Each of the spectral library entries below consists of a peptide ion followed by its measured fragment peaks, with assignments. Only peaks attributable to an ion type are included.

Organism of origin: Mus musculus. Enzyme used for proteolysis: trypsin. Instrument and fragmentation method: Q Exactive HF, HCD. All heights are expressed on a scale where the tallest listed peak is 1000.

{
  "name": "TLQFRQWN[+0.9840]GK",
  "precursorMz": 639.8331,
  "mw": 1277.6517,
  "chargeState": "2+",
  "peaks": [[101.071,300,"imm. Q"],[120.081,173,"imm. F"],[129.102,625,"y1-H2O"],[130.086,275,"y1-NH3"],[147.113,497,"y1"],[186.124,145,"y2-H2O"],[187.108,85,"y2-NH3"],[187.144,917,"a2"],[204.134,1000,"y2"],[215.139,314,"b2"],[301.149,139,"y3-H2O"],[319.161,389,"y3"],[505.238,79,"y4"],[524.253,152,"y8-NH3^2"],[532.764,160,"y8^2"],[589.307,134,"y9^2"],[630.833,239,"parent-H2O^2"],[774.420,107,"b6"],[919.443,97,"y7-NH3"],[936.463,310,"y7"],[960.494,185,"b7"],[1047.505,79,"y8-NH3"],[1064.531,324,"y8"],[1075.528,660,"b8"],[1132.547,85,"b9"]]
}
Estimated confidence: firm

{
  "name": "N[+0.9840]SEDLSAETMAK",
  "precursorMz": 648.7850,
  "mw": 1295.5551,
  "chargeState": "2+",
  "peaks": [[102.055,268,"imm. E"],[104.053,236,"imm. M"],[129.102,906,"y1-H2O"],[130.086,528,"y1-NH3"],[147.113,1000,"y1"],[175.071,255,"a2"],[185.056,152,"b2-H2O"],[203.066,272,"b2"],[218.150,192,"y2"],[314.098,305,"b3-H2O"],[332.110,109,"b3"],[349.192,123,"y3"],[429.125,189,"b4-H2O"],[447.134,241,"b4"],[450.238,209,"y4"],[579.281,178,"y5"],[737.349,897,"y7"],[850.433,345,"y8"],[965.457,383,"y9"]]
}
Estimated confidence: firm